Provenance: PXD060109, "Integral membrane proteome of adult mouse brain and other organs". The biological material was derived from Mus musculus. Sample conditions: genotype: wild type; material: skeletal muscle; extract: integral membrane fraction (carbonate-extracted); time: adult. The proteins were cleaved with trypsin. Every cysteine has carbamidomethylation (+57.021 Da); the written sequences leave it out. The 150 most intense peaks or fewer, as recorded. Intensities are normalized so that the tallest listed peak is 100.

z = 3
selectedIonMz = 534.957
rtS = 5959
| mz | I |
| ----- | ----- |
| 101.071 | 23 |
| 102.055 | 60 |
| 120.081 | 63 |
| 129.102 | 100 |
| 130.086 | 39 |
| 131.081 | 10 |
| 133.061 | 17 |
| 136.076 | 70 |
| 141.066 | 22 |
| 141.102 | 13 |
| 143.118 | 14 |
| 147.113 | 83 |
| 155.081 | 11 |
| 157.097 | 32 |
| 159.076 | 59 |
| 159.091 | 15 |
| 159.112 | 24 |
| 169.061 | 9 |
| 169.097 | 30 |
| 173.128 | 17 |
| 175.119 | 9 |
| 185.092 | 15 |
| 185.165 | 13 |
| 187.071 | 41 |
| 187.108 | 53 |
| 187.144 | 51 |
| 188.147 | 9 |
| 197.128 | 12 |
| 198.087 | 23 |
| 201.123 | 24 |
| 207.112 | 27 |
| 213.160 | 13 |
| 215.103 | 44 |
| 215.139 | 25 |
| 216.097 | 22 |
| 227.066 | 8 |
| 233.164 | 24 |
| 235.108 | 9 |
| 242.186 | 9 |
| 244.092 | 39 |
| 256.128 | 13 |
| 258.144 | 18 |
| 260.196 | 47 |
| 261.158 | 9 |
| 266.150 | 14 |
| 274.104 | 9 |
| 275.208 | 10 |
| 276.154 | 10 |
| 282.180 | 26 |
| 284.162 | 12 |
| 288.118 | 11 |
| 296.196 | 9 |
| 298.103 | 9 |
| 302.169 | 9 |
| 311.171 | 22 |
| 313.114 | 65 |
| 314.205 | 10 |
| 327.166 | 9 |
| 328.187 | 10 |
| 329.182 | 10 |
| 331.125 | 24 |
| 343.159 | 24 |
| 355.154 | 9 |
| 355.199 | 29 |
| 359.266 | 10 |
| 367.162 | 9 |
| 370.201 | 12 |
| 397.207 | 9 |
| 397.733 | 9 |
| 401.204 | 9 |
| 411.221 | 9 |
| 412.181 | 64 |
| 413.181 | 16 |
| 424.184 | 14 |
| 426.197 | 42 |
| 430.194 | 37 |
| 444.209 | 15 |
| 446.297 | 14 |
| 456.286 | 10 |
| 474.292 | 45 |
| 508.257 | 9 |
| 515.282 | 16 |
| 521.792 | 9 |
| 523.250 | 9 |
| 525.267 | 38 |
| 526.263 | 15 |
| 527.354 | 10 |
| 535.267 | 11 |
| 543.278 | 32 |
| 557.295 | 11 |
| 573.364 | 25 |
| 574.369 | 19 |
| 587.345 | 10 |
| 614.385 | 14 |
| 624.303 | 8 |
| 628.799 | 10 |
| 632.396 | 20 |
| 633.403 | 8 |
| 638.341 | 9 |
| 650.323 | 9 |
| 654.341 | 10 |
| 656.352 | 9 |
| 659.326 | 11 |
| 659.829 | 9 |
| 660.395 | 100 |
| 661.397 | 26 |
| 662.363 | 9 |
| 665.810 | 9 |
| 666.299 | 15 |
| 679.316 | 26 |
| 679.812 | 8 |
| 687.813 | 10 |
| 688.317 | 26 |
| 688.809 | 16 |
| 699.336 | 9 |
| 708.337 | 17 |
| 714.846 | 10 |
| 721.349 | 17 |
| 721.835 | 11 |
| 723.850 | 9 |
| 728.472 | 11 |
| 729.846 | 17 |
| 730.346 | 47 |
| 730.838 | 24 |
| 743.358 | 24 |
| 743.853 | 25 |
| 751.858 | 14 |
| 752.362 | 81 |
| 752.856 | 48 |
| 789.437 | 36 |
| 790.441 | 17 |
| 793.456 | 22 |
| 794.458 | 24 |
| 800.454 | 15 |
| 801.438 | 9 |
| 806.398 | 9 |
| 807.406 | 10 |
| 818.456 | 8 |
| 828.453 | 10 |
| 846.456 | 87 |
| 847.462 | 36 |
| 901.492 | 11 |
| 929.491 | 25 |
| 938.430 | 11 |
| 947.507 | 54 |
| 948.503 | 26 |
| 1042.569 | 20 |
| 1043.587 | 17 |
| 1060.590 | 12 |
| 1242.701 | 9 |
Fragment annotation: 101.071 Imm-Q; 102.055 Imm-E; 129.102 y1-H2O; 130.086 y1-NH3; 147.113 y1; 187.108 a2; 215.103 b2; 242.186 y2-H2O; 260.196 y2; 274.104 GES internal; 288.118 TGE internal; 311.171 QSI-H2O internal; 313.114 DQS-H2O internal; 328.187 S[Formyl]VI internal; 329.182 QSI internal; 331.125 DQS internal; 343.159 b3; 359.266 y3; 401.204 LTGE internal; 412.181 b4-H2O; 413.181 b4-H2O iso1; 430.194 b4; 444.209 DQSI internal; 456.286 y4-H2O; 474.292 y4; 515.282 a5; 521.792 y10-H2O^2; 525.267 b5-H2O; 543.278 b5; 573.364 y5; 574.369 y5 iso1; 587.345 y11^2; 660.395 y6; 661.397 y6 iso1; 789.437 y7; 790.441 y7 iso1; 828.453 y8-H2O; 846.456 y8; 847.462 y8 iso1; 929.491 y9-H2O; 947.507 y9; 948.503 y9 iso1; 1042.569 y10-H2O; 1060.590 y10; 1242.701 y12-H2O
Interpretation: VDQSILTGESVS[Formyl]VIK, high, 85%
Mods: formylation on S12
Share of listed intensity explained: 43%
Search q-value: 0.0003
Observed mass: 1601.849 Da
Stretches of unproven order: V1-D2